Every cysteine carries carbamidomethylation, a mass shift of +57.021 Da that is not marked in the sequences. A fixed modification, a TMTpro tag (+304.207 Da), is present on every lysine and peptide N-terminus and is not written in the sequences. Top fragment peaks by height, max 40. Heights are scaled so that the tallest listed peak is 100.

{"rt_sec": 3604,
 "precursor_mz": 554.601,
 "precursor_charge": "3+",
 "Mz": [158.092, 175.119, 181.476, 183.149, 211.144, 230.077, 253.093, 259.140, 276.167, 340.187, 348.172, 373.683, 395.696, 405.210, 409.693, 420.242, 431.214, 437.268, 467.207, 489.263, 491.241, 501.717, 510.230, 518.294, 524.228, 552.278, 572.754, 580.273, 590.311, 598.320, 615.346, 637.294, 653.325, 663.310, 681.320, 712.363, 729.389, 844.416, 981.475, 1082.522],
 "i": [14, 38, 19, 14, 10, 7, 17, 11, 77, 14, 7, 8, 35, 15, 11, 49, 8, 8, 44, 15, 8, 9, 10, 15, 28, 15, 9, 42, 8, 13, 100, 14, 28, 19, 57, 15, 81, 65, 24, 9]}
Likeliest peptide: DCTHDNPLETR (confidence 99%)
Calculated monoisotopic mass: 1660.7800 Da
Cleavages seen: 10 of 10
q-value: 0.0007
Residues whose order the peaks leave open: none
Labelled peaks: 175.119 [y_1+], 276.167 [y_2+], 405.210 [y_3+], 518.294 [y_4+], 615.346 [y_5+], 729.389 [y_6+], 844.416 [y_7+], 981.475 [y_8+], 491.241 [y_8++], 1082.522 [y_9+], 420.242 [b_1+], 580.273 [b_2+], 681.320 [b_3+], 409.693 [b_4++], 467.207 [b_5++], 524.228 [b_6++], 572.754 [b_7++], 158.092 [y_1-NH3+], 259.140 [y_2-NH3+], 598.320 [y_5-NH3+], 712.363 [y_6-NH3+], 663.310 [b_3-H2O+], 552.278 [a_2+], 653.325 [a_3+], 183.149 [int. PL-CO], 211.144 [int. PL], 230.077 [int. DN], 253.093 [int. HD], 340.187 [int. PLE]

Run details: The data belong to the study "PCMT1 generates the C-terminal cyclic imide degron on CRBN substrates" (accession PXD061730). Species in the dataset: Homo sapiens and Mus musculus. Digest: trypsin. Run on Orbitrap Eclipse, fragmented with HCD.